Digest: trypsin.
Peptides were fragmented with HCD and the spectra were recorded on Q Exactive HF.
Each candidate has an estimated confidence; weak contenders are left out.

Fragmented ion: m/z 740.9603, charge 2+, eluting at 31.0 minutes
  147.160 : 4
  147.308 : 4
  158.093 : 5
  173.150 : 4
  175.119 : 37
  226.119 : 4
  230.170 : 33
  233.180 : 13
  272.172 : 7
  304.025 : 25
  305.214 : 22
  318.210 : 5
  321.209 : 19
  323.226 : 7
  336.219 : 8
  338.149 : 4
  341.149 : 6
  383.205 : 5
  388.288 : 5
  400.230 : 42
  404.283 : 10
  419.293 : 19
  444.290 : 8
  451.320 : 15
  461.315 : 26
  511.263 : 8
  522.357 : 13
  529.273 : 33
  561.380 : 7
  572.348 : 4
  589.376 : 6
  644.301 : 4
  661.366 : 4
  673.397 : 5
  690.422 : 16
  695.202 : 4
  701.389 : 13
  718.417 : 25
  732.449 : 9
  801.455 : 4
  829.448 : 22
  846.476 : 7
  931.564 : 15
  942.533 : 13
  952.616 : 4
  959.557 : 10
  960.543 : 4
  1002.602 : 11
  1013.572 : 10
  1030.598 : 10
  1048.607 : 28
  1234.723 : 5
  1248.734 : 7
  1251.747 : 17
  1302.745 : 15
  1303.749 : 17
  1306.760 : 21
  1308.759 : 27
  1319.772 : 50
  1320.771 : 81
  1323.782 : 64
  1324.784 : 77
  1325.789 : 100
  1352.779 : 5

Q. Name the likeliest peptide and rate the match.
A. (+304.21)-RQEQIAK(+304.21)
Est. probability: 99%

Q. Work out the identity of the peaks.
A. 461.315: b1, 718.417: b3, 305.214: tag ion, 829.448: b4-NH3, 690.422: a3, 451.320: y1, 931.564: a5, 701.389: b3-NH3, 942.533: b5-NH3, 522.357: y2, 1002.602: a6, 1013.572: b6-NH3, 1030.598: b6, 959.557: b5, 732.449: precursor-NH3 2+, 846.476: b4, 561.380: a2, 589.376: b2, 572.348: b2-NH3

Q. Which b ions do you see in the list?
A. b1, b2, b3, b4, b5 and b6.

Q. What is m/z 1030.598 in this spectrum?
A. The ion observed at m/z 1030.598 is b6. It represents the first 6 residues (RQEQIA), charge 1+.

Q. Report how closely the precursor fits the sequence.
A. The calculated value is m/z 740.9582, and the resulting error is +2.8 ppm.